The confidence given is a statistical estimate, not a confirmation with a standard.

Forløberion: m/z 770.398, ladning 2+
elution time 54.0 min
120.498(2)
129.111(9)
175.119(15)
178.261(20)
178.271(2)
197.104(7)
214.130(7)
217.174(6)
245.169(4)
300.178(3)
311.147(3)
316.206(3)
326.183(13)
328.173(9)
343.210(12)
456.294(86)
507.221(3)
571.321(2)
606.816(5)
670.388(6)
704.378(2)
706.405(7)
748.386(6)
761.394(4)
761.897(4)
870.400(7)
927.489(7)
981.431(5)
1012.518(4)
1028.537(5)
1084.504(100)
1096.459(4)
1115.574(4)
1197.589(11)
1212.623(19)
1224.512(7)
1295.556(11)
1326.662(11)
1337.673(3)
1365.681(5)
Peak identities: 175.119 (y1 +R), 343.210 (y3 +PA), 456.294 (y4 +I), 571.321 (y5 +D), 670.388 (y6 +V), 927.489 (y9 +GAE), 1028.537 (y10 +T), 1115.574 (y11 +S), 1212.623 (y12 +P), 606.816 (y12(2+)), 1326.662 (y13 +N), 214.130 (b2 +GR), 328.173 (b3 +N), 870.400 (b9), 1084.504 (b11 +VD), 1197.589 (b12 +I), 1365.681 (b14 +PA), 326.183 (y3-17), 197.104 (b2-17), 311.147 (b3-17), 300.178 (a3), 761.394 (p-18(2+)), 761.897 (p-18(2+) iso1)
Hits:
1) GRNPSTGAEVDIPAR [very high, 99%]
Mods: none
Elemental formula: C63H106N22O23
Source protein: Bacterial nucleoid DNA-binding protein (hrm, Q2K9U4)
Position in protein: 60-74
Residues the ladder does not order: G1-R2, G7-E9, P13-A14

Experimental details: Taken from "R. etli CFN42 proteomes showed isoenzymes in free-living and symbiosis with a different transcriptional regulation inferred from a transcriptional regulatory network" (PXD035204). Source species: Rhizobium etli CFN 42. The sample: strain: CFN42; material: free-living cells; setting: free-living culture; time: 6 h growth; medium: minimal medium with ammonium chloride and succinate. Proteolysis: trypsin. Fragmentation: HCD; instrument: LTQ.